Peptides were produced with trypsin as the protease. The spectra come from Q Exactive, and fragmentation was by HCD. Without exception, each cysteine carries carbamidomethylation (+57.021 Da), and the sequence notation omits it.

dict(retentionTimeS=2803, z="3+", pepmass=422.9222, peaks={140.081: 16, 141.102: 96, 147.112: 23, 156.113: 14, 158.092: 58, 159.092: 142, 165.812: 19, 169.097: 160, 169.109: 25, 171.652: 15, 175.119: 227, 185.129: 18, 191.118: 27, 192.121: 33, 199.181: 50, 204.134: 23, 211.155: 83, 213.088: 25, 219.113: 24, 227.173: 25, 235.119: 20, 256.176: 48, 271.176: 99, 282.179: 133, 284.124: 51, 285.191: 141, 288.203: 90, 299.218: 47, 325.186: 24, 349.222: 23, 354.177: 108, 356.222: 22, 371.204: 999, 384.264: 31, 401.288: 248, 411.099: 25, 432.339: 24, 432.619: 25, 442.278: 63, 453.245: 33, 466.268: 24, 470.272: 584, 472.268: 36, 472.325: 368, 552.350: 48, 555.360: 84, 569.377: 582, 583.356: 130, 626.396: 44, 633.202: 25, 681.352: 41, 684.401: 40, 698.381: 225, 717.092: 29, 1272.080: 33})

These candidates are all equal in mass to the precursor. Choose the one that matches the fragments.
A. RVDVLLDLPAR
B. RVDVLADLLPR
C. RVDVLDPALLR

Best fit: C
For the b and y ions, the match counts are 6 for A, 6 for B and 12 for C.

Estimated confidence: 0.99
Peak identities:
141.102 → int. PA-CO
158.092 → y1-NH3
169.097 → int. PA
175.119 → y1
185.129 → int. AL
199.181 → int. LL-CO
213.088 → int. DP
227.173 → int. LL
256.176 → b2
271.176 → y2-NH3
282.179 → int. PAL
284.124 → int. DPA
285.191 → y5(2+)
288.203 → y2
354.177 → b3-NH3
371.204 → b3
384.264 → y3-NH3
401.288 → y3
442.278 → a4
453.245 → b4-NH3
470.272 → b4
472.325 → y4
552.350 → y5-NH3
555.360 → a5
569.377 → y5
583.356 → b5
681.352 → b6-NH3
684.401 → y6
698.381 → b6